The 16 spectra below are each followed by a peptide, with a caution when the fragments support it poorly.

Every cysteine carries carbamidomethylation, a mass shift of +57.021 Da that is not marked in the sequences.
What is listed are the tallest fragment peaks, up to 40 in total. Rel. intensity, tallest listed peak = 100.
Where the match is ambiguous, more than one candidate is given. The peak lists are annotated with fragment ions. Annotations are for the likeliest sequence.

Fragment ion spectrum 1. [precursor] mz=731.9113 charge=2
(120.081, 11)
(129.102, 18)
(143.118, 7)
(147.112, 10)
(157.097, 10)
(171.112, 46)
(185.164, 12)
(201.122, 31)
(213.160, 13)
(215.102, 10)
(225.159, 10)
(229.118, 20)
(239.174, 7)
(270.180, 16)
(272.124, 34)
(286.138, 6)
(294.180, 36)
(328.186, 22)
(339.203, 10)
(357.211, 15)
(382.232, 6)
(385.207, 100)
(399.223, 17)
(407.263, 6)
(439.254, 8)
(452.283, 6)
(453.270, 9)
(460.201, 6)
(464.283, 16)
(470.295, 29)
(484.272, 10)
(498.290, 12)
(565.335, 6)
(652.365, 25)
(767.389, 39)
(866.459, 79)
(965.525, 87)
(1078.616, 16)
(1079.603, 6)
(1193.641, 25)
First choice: unknown

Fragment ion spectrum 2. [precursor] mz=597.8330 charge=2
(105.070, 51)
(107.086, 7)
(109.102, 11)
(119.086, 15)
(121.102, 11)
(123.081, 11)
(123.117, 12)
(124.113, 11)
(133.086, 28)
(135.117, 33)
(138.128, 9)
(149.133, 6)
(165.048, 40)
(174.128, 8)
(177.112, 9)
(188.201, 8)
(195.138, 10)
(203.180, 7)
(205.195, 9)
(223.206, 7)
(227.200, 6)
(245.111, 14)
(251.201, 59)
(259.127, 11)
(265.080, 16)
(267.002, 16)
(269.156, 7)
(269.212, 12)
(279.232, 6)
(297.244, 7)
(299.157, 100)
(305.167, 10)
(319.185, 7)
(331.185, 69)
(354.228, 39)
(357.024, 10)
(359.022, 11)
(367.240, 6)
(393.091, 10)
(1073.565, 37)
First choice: none found

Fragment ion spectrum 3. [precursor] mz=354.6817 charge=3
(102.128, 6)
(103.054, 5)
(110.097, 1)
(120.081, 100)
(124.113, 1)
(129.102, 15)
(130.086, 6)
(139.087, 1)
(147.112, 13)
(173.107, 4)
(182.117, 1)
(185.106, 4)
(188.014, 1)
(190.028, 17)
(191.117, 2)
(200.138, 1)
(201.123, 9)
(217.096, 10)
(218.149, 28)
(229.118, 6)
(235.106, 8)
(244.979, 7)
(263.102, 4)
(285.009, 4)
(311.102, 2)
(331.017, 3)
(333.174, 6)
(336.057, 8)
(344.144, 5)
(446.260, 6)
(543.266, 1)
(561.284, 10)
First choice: unknown

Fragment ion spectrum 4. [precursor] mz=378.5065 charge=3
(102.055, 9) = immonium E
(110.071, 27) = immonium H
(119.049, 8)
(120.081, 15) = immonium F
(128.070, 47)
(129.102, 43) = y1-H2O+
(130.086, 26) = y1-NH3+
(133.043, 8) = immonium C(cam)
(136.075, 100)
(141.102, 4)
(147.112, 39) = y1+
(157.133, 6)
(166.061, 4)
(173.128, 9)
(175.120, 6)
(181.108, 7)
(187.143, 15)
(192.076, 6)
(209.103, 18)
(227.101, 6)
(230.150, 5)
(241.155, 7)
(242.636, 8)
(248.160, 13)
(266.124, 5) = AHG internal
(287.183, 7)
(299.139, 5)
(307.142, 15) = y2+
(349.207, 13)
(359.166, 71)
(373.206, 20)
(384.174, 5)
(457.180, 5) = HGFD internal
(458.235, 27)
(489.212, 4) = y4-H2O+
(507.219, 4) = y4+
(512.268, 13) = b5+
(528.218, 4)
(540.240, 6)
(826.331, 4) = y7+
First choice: VAHGFDEACK (prob. 90%)

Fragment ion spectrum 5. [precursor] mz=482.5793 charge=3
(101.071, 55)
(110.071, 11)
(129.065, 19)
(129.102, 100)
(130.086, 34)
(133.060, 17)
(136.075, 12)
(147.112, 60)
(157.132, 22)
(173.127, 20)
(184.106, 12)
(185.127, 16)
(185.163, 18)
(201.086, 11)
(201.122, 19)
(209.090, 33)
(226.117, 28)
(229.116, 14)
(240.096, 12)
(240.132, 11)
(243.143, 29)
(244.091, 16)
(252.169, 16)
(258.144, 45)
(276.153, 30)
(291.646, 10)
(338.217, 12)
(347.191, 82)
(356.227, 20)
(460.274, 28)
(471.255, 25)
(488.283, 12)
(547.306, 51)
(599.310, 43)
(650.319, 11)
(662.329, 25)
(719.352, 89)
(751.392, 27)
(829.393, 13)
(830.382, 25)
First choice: no reliable match

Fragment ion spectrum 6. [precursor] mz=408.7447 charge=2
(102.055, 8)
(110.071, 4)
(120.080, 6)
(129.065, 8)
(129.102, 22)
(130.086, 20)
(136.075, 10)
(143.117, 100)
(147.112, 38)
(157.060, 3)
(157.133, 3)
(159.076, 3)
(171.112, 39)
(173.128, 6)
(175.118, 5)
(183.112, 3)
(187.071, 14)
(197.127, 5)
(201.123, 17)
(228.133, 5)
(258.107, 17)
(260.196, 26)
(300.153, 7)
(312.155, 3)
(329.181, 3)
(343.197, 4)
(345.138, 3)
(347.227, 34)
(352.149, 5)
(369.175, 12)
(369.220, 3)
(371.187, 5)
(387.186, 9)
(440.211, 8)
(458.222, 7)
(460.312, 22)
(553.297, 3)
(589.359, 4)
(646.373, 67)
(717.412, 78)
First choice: no confident match

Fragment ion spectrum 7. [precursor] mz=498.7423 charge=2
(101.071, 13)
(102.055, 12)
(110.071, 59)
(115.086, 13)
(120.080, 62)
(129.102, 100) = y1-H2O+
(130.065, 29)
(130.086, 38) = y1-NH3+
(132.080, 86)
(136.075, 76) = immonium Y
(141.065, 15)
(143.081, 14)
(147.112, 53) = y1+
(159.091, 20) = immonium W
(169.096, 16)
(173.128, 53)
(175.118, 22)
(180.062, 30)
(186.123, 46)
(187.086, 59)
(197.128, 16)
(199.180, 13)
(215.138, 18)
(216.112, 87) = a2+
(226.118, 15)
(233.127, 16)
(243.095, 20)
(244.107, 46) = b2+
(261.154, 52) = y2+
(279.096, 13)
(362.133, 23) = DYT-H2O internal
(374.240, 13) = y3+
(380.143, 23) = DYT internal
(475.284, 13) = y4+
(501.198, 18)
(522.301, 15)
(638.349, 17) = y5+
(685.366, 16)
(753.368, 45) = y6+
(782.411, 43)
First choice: GWDYTINK (prob. 98%)

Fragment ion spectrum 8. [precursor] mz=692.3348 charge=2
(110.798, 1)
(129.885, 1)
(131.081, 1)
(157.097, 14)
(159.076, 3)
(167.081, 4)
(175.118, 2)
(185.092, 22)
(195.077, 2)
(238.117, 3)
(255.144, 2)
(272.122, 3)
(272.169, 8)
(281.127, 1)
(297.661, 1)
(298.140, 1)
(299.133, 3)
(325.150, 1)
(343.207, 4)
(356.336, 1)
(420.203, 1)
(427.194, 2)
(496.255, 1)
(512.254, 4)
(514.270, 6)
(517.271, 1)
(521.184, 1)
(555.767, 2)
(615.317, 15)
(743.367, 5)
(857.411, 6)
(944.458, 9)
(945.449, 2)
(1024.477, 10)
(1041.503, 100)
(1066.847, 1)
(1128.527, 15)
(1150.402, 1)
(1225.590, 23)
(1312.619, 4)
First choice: no confident match

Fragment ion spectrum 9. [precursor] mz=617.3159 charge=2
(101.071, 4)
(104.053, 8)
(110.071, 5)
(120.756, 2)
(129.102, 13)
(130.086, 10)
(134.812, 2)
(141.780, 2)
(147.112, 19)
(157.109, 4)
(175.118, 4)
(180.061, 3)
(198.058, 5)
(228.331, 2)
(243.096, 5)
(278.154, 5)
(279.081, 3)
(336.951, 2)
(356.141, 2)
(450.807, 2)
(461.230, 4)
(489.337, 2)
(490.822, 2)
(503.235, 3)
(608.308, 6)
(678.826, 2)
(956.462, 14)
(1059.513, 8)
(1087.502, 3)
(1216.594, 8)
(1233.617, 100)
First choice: not identified

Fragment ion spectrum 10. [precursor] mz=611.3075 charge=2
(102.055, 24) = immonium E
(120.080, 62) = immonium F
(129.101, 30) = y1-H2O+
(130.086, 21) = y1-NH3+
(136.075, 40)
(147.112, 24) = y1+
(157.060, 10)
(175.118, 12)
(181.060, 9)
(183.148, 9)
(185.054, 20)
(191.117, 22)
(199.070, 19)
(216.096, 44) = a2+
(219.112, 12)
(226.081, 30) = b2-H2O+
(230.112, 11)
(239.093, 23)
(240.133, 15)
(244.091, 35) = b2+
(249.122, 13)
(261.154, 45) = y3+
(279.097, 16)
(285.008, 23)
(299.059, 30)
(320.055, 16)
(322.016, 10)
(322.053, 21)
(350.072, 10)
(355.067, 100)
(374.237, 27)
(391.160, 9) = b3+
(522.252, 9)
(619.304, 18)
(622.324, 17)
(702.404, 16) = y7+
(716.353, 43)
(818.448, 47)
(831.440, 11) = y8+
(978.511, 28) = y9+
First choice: NEFETQIVGGK (prob. 70%); something else (prob. 30%)

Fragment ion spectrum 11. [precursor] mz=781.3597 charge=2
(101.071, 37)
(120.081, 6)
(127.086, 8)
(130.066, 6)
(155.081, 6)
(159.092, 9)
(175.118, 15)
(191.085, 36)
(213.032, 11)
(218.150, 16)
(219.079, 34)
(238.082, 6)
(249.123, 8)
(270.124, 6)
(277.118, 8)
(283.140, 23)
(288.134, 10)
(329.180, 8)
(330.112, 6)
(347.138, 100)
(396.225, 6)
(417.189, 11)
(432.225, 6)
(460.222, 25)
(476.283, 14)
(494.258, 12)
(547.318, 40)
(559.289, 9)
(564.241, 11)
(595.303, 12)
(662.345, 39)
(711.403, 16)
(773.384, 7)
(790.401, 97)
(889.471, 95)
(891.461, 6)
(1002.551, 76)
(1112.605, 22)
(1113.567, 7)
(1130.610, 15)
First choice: unknown

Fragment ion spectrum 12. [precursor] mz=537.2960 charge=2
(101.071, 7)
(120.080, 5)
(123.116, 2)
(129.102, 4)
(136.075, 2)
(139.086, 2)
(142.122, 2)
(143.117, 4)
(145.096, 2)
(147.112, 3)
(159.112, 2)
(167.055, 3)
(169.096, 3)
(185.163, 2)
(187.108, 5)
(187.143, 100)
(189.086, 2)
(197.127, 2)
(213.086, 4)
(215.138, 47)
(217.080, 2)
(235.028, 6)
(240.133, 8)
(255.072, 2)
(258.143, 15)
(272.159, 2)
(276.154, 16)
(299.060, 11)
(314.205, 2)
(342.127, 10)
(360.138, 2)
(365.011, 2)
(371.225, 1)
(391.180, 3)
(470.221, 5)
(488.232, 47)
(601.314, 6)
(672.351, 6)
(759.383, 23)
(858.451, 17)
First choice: unidentified

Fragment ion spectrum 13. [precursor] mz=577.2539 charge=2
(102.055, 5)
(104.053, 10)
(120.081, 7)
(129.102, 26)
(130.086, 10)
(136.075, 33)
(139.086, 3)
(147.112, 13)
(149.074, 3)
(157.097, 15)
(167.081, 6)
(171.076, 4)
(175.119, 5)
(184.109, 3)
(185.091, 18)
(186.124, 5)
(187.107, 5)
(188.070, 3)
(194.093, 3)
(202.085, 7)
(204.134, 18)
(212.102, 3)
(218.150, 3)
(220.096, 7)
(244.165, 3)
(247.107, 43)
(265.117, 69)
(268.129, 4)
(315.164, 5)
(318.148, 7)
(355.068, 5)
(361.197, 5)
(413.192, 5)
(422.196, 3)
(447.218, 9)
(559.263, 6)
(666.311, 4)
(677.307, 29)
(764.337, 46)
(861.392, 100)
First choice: none found

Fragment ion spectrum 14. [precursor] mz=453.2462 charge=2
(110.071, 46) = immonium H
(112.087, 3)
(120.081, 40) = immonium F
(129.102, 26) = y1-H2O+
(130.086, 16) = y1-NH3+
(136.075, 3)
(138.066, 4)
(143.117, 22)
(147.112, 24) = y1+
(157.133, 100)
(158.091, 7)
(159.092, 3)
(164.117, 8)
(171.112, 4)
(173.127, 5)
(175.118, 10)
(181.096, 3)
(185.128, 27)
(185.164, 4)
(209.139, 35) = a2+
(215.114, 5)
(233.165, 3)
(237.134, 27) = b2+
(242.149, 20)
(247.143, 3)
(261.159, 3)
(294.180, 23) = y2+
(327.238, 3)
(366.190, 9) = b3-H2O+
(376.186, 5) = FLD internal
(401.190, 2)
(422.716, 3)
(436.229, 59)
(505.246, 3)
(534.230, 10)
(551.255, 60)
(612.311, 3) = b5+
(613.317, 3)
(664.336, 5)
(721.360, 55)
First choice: HVFLDFK (prob. 30%); something else (prob. 70%)

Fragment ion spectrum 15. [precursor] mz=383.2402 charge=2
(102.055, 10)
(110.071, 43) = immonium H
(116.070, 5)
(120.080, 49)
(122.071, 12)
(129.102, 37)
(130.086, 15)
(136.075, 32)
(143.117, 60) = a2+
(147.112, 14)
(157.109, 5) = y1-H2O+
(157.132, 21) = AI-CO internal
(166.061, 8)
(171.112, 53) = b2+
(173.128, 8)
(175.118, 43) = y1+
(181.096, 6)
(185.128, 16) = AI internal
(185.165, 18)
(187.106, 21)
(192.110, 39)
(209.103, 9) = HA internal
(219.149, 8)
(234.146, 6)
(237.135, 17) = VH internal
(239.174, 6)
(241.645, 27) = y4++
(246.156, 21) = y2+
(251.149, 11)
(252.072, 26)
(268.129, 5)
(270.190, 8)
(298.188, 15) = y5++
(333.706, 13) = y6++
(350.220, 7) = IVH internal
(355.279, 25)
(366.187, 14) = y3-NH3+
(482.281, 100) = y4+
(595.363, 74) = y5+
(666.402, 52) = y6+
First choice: VAIVHAR (prob. 70%); something else (prob. 30%)

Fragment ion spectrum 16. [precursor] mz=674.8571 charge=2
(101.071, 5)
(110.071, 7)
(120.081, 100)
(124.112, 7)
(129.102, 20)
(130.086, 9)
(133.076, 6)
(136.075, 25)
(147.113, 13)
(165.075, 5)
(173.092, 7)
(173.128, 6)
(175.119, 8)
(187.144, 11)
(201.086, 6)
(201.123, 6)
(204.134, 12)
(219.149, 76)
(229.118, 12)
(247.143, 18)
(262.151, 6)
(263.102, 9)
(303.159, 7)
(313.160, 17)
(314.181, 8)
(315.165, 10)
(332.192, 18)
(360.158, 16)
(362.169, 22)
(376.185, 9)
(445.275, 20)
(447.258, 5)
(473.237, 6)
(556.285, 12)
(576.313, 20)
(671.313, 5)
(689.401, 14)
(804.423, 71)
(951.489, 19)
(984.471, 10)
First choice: no confident match

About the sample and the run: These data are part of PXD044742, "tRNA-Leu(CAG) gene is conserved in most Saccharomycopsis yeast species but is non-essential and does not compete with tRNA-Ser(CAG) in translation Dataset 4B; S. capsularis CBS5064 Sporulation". Organism(s): Saccharomycopsis capsularis. Enzymatic digestion was performed using trypsin. Acquisition was done on Q Exactive. The peak lists were processed by MaxQuant, which moves fragments of known charge to their 1+ m/z.